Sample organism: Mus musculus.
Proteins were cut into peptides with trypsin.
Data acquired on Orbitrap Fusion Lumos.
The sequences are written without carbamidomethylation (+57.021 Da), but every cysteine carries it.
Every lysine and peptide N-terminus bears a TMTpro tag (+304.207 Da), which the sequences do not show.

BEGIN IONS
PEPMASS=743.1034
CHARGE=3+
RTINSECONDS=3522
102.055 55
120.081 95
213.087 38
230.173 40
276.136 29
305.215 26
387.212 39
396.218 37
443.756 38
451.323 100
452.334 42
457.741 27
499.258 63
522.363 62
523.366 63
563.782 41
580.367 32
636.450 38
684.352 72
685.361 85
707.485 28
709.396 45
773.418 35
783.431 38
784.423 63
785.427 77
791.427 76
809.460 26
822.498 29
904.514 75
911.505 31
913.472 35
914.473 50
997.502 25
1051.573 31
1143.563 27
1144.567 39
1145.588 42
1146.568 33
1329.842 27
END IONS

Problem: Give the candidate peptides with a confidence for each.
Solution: QQETLFQLLIEEK
Confidence: 99%
Also possible: none

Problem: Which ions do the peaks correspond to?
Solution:
m/z 451.323: y1
m/z 120.081: imm(F)
m/z 791.427: b4
m/z 904.514: b5
m/z 102.055: imm(E)
m/z 773.418: b4-18
m/z 580.367: y2
m/z 1051.573: b6
m/z 822.498: y4
m/z 305.215: cleaved tag

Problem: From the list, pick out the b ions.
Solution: b4, b5 and b6.